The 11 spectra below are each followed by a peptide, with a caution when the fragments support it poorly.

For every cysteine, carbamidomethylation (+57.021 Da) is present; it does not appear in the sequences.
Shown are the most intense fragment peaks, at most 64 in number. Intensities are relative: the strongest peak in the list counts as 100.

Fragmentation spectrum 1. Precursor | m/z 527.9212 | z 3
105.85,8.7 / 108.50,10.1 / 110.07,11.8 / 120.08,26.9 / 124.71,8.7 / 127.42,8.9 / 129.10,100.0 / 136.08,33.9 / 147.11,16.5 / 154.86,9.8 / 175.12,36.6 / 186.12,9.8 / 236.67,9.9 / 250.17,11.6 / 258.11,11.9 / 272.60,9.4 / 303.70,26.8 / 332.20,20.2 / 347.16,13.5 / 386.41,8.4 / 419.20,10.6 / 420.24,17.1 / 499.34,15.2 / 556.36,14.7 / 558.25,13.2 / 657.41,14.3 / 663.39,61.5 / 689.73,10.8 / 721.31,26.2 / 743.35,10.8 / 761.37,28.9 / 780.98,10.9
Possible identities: none found

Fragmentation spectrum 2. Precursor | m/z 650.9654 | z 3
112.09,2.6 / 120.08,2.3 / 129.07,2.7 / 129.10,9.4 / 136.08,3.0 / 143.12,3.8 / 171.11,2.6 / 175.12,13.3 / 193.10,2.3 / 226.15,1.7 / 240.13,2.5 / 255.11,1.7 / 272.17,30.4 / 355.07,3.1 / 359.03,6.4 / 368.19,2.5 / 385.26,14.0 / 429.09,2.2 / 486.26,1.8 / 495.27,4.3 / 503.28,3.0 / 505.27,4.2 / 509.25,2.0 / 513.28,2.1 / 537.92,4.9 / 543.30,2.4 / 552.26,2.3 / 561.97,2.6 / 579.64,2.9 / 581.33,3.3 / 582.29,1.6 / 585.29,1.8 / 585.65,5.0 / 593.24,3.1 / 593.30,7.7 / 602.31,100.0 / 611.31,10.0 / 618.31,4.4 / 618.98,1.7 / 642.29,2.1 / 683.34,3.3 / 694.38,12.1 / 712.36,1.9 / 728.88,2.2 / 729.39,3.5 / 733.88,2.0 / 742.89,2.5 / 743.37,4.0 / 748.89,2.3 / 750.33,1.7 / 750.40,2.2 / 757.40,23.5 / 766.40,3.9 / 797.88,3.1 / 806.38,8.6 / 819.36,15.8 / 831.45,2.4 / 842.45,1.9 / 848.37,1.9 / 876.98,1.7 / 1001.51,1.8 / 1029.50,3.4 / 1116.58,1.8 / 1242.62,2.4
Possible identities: no confident match

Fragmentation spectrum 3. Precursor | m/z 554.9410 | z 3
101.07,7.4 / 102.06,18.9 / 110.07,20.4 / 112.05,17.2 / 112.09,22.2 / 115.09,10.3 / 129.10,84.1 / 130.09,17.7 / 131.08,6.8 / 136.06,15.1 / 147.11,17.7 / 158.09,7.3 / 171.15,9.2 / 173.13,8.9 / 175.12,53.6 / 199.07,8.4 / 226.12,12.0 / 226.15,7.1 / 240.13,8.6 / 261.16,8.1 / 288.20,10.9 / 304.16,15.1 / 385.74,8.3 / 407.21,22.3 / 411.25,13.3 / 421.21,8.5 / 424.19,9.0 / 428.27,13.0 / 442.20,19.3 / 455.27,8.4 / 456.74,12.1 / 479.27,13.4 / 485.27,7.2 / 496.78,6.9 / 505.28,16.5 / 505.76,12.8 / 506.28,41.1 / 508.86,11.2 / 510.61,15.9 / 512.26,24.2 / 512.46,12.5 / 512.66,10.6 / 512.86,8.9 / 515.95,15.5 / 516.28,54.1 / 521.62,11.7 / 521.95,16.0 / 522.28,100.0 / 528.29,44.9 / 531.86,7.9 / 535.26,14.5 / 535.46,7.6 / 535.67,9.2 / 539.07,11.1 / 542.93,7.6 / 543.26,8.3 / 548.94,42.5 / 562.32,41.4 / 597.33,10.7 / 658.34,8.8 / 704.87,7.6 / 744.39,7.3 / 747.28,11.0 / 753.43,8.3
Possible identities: not identified

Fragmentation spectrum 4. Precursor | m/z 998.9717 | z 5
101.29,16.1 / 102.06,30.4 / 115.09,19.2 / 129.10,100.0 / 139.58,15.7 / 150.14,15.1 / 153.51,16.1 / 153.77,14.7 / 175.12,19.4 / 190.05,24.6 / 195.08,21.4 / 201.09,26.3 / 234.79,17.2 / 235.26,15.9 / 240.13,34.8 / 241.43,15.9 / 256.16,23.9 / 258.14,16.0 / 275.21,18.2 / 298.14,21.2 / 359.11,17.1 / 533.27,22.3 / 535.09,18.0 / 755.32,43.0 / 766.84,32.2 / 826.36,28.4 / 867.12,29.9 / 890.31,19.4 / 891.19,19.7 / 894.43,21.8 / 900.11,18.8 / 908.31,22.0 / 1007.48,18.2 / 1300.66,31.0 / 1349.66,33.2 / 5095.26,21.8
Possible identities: no confident match

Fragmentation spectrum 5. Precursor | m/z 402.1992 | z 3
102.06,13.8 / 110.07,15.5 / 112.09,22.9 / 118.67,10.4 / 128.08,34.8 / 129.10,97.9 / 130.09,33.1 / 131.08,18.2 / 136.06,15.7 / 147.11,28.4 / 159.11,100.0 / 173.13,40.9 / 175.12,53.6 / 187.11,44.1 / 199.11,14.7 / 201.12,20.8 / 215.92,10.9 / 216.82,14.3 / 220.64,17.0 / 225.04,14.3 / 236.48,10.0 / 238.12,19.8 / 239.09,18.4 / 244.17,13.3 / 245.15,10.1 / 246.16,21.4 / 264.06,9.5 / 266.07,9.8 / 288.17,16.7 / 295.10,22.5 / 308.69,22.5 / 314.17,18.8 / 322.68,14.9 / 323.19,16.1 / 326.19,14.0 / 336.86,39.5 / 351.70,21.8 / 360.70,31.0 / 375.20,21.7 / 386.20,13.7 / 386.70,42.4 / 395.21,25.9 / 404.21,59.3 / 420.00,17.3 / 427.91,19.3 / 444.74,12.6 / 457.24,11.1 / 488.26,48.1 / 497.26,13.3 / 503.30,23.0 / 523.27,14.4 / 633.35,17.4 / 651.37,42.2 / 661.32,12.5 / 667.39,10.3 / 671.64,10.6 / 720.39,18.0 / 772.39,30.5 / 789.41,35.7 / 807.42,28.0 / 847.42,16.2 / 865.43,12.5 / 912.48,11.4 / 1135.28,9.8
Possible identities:
1) ISVSS[Phospho]PGRGHK (very strong)
Fragment matches: imm. H (110.07); imm. R-NH3 (112.09); y1-H2O (129.10); y1-NH3 (130.09); y1 (147.11); a2 (173.13); b2 (201.12); y3-H2O (323.19); y6++ (326.19); y7-H3PO4++ (360.70); y8-H3PO4++ (404.21); y10-H3PO4++ (497.26); y6 (651.37); y7-H3PO4 (720.39); y8-H3PO4 (807.42)

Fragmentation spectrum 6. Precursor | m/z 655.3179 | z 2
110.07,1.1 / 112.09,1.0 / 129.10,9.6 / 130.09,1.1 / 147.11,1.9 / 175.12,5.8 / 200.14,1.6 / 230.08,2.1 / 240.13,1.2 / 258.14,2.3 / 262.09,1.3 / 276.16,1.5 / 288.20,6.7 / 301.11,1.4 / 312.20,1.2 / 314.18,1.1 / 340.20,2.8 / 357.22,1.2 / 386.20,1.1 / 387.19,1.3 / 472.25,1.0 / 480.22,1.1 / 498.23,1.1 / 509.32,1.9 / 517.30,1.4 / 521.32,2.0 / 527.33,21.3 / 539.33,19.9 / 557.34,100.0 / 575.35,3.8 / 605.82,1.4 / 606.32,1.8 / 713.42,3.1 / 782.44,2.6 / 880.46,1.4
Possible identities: no reliable match

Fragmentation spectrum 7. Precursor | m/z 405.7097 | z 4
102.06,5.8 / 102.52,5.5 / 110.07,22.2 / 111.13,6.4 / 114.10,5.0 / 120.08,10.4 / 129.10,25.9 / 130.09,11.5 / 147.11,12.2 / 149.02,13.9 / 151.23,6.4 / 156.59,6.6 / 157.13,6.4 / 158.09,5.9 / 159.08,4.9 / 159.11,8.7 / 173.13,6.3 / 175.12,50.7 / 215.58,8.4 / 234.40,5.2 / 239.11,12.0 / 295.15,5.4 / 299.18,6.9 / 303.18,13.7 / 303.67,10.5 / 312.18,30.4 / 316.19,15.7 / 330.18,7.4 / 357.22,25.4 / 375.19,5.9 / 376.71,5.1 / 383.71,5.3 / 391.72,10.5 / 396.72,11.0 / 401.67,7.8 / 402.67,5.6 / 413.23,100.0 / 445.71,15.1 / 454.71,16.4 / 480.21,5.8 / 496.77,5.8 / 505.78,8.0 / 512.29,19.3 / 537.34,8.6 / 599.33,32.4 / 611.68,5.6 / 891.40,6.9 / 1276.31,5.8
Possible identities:
1) KRHS[Phospho]FTALSVTHR (weak)
2) KRHSFT[Phospho]ALSVTHR (weak)
Fragment matches, assuming the first: imm. H (110.07); imm. F (120.08); y2++ (156.59); y1-NH3 (158.09); y1 (175.12); internal TH (239.11); y2-NH3 (295.15); y2 (312.18); y3 (413.23); b7-H2O++ (445.71); b7++ (454.71); b9-H3PO4++ (505.78); y4 (512.29); y5 (599.33)

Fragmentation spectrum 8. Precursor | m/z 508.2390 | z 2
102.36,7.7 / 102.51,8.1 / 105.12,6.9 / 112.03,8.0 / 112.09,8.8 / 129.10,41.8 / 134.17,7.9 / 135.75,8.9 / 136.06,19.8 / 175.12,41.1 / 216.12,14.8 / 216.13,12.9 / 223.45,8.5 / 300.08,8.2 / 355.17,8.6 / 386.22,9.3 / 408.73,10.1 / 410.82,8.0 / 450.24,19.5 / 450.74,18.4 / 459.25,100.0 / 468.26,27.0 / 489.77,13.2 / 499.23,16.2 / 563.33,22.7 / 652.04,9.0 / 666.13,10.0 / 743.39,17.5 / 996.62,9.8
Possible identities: no reliable match

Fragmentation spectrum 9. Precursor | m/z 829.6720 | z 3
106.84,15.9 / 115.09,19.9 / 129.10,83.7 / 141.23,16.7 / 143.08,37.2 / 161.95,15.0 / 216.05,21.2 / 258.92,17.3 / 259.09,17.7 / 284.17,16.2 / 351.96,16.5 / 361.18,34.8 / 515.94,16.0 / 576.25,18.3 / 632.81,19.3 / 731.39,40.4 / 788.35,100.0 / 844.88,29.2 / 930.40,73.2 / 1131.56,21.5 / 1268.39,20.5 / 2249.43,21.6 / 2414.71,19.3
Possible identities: unidentified

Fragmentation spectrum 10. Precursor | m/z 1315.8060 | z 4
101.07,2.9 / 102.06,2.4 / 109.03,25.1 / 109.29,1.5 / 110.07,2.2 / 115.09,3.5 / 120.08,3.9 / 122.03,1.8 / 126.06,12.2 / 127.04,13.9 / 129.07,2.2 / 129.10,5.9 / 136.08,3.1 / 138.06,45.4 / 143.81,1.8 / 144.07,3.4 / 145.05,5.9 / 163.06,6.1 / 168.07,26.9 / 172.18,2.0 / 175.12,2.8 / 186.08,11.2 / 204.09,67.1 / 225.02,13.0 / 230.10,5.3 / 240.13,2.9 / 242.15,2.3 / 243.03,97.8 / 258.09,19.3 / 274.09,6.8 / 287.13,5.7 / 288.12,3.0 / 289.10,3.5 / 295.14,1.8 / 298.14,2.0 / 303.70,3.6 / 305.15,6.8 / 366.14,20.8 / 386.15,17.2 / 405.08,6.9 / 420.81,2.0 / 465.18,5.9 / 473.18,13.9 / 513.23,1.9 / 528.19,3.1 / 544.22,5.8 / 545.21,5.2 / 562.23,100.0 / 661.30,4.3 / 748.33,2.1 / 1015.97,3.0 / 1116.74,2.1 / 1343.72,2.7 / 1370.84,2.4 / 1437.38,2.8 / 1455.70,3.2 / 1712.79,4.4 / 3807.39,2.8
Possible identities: not identified

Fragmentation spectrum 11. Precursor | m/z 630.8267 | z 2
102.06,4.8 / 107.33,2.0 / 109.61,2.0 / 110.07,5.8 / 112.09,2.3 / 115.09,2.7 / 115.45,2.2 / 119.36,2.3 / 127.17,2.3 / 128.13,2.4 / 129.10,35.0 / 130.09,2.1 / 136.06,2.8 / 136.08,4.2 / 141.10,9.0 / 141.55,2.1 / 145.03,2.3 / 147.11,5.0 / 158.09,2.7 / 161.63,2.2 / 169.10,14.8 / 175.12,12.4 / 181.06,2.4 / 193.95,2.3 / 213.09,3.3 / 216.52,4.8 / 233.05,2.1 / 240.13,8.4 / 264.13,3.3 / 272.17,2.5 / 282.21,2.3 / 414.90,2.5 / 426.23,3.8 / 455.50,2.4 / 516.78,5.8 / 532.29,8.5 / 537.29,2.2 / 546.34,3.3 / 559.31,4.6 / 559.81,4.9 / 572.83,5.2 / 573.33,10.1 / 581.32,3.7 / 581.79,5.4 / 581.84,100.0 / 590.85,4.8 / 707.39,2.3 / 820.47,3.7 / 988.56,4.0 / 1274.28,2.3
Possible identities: not identified

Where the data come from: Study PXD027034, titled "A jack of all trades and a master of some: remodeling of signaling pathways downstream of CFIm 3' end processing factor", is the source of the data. Species sampled: Homo sapiens. Urea lysis, reduction and alkylation, Lys-C/trypsin digestion, C18 desalting, TMT 6-plex labelling, IMAC phosphopeptide enrichment; nano-LC C18 90 min gradient, Q Exactive HF, top-10 data-dependent acquisition. Mass spectrometer: Q Exactive HF.